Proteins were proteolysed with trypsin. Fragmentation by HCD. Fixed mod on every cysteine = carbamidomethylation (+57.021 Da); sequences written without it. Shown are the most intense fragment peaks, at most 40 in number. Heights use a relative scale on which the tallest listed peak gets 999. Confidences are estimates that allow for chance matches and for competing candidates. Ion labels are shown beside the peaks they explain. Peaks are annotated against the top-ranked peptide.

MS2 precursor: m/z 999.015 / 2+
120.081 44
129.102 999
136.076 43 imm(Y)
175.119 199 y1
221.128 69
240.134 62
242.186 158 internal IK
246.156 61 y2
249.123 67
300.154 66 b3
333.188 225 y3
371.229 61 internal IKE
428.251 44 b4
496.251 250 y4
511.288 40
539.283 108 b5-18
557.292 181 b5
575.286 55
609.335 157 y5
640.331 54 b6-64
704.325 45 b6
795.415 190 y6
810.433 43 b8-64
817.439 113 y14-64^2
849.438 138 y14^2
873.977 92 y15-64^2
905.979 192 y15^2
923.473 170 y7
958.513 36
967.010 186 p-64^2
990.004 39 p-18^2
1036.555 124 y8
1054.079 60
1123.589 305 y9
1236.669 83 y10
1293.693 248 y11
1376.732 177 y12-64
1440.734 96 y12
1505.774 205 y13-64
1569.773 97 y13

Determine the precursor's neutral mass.
1996.015 Da, where the mass equals 2 times (m/z − 1.00728).

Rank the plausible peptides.
ADIKEM(ox)GLSLQWLYSAR
Estimated probability: 99%

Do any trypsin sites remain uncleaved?
Missed cleavage count: 1; located after K4.

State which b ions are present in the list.
b3, b4, b5 and b6.